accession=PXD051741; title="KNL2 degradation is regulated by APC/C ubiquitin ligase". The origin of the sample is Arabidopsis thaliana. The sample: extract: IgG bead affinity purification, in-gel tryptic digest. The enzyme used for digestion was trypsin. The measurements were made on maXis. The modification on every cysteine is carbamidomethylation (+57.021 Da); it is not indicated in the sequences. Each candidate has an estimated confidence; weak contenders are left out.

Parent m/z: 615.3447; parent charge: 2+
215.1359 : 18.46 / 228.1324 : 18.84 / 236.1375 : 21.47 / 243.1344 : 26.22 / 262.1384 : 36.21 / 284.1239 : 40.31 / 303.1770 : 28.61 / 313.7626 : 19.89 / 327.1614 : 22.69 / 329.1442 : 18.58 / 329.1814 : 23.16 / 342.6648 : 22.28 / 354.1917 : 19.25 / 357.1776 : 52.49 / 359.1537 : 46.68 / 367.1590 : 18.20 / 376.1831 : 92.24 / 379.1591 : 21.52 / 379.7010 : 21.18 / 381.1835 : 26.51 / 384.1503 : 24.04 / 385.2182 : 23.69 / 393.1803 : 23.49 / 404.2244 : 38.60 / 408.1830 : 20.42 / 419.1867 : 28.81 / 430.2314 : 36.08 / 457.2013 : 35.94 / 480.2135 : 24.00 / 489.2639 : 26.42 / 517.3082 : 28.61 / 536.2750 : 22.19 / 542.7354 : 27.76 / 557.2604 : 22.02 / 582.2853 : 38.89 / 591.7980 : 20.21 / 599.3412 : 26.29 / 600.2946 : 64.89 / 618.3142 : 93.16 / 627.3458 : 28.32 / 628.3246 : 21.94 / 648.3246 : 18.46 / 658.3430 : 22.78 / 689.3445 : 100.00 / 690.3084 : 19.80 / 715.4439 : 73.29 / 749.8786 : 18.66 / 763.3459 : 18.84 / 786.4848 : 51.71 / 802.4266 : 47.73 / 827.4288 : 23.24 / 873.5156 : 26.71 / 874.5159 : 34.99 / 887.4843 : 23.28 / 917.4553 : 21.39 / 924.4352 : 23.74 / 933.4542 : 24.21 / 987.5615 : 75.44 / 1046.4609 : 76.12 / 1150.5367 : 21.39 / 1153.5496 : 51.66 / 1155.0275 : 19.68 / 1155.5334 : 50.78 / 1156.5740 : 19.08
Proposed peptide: LENSASVLIQR (almost certain)
Intensity explained: 17% | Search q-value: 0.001 | Order not fixed by the main ion series: L1-E2, S6-I9, Q10-R11
Assigned peaks: 243.1344 (b2), 303.1770 (y2), 329.1814 (a3), 357.1776 (b3), 715.4439 (y6), 786.4848 (y7), 873.5156 (y8), 987.5615 (y9)